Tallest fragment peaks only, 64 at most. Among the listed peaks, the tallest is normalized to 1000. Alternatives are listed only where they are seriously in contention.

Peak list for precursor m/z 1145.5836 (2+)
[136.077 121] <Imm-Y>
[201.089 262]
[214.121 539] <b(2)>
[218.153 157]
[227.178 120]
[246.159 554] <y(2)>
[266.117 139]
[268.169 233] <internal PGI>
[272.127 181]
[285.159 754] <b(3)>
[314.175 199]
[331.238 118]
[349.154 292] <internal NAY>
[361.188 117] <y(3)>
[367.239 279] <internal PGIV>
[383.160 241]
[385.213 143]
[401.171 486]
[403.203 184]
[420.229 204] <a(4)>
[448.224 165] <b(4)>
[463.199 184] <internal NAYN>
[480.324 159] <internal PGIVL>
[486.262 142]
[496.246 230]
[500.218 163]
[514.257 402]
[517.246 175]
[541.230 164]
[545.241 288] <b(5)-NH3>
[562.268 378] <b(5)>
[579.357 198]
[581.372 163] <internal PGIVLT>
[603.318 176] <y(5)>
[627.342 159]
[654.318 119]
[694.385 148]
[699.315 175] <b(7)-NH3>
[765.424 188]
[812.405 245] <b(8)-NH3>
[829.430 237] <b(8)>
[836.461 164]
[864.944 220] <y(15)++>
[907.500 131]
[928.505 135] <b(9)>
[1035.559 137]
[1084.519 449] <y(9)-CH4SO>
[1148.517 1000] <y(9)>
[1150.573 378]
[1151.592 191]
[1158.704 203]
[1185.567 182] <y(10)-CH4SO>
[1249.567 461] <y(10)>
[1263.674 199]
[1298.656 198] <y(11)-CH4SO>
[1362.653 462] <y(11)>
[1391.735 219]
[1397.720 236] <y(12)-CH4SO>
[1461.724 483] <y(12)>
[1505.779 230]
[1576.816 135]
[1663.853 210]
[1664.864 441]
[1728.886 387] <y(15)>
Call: VNAYNPGIVLTPM(ox)WDEIDAR - 90%
Molecular formula: C102H156N26O32S; Backbone bonds with an ion: 11 of 19; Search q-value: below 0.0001; Order taken from the database: V1-N2, P6-I8, P12-D15, E16-I17, A19-R20
Probably mixed in: EAAEILSANGAIDQAAADTFIAK, charge 2, m/z 1145.60; its peaks: b(2) at 201.089 | y(2) at 218.153 | b(3) at 272.127 | y(3) at 331.238 | b(4) at 401.171 | b(5) at 514.257 | y(5) at 579.357 | b(6) at 627.342 | y(6) at 694.385 | y(7) at 765.424 | y(8) at 836.461 | y(9) at 907.500 | y(10) at 1035.559 | y(12) at 1263.674 | y(14) at 1391.735 | y(15) at 1505.779 | y(16) at 1576.816 | y(17) at 1663.853

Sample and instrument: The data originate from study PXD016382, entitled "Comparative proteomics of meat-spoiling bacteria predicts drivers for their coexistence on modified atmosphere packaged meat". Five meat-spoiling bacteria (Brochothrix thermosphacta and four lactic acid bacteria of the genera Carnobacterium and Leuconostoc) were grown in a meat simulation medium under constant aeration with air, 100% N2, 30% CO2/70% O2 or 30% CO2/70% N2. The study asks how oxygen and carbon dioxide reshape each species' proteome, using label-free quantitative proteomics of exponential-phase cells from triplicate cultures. The sample: material: bacterial cells; medium: meat simulation medium; time: exponential growth phase. The proteins had been digested by trypsin. MS instrument: Q Exactive HF-X | fragmentation: HCD.